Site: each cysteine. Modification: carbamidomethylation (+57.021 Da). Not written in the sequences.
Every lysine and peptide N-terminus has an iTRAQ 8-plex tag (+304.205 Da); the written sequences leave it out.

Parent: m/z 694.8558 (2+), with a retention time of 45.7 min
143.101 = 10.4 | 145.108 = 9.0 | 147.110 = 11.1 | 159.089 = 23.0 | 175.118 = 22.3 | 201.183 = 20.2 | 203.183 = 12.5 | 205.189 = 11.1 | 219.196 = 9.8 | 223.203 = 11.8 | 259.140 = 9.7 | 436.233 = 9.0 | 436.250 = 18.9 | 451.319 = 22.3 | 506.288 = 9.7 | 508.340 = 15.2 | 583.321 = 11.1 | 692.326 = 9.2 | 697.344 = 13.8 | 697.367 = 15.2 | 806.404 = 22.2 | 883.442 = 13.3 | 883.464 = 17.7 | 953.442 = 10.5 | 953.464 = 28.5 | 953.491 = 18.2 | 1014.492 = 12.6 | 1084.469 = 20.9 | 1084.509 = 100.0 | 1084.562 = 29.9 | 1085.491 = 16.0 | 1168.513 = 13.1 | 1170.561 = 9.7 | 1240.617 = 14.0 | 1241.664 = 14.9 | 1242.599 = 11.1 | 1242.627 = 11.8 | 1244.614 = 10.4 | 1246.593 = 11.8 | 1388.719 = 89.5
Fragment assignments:
| m/z | ion |
|---|---|
| 175.118 | y1 +R |
| 806.404 | y6 |
| 953.464 | y7 +F |
| 436.250 | b1 +M |
| 583.321 | b2 +F |
| 697.367 | b3 +N |
| 883.442 | b4 +W |
| 1014.492 | b5 +M |
| 259.140 | y2-NH3 |
| 1388.719 | precursor |
| 159.089 | immonium W |
Suggested sequence: MFNWMVTR (prob. 0.99)
PTMs: only the fixed ones | Formula: C56[13C]7H97N16[15N]O14S2 | Cleavages seen: 6 of 7 | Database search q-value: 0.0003 | Order not fixed by the main ion series: V6-T7

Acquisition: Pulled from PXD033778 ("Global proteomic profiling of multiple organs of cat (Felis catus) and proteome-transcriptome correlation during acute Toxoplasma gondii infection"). Species of origin: Felis catus. Experimental condition: time: 7 days post-infection. Proteolysis was carried out with trypsin. Instrument for these spectra: TripleTOF 5600.